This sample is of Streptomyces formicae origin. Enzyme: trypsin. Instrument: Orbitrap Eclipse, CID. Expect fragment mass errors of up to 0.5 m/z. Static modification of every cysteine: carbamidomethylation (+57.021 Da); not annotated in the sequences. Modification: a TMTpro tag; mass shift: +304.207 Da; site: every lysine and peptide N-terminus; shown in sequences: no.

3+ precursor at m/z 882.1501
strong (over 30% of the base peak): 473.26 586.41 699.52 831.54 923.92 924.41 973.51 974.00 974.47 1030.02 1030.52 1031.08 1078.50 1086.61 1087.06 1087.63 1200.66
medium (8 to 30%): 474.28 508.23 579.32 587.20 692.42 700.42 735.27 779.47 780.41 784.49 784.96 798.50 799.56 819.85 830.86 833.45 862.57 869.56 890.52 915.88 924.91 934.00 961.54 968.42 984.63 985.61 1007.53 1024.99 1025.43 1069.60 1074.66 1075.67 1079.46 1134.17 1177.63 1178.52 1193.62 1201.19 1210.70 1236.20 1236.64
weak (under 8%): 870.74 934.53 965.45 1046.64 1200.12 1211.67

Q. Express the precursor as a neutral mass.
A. 2643.428 Da, the result of (m/z minus 1.00728) times 3.

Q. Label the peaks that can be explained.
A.
| m/z | ion |
|---|---|
| 473.26 | y4 |
| 586.41 | y5 +I |
| 699.52 | y6 +L |
| 798.50 | y7 +V |
| 869.56 | y8 +A |
| 984.63 | y9 +D |
| 890.52 | b5 |
| 961.54 | b6 +A |
| 1074.66 | b7 +L |
| 830.86 | b12²⁺ |
| 924.41 | b14²⁺ +DA |
| 974.00 | b15²⁺ +V |
| 1030.52 | b16²⁺ +L |
| 1087.06 | b17²⁺ +I |
| 1200.12 | b19²⁺ +NI |
| 862.57 | a5 |
| 1046.64 | a7 |
| 474.28 | y4+i |
| 700.42 | y6+i |
| 799.56 | y7+i |
| 870.74 | y8+i |
| 985.61 | y9+i |

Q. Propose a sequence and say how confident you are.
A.
* ITELEALDDENLDAVLINIAR | 0.99

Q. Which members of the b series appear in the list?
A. b5, b6, b7, b12, b14, b15, b16, b17 and b19.

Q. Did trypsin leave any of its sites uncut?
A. Missed cleavages: none.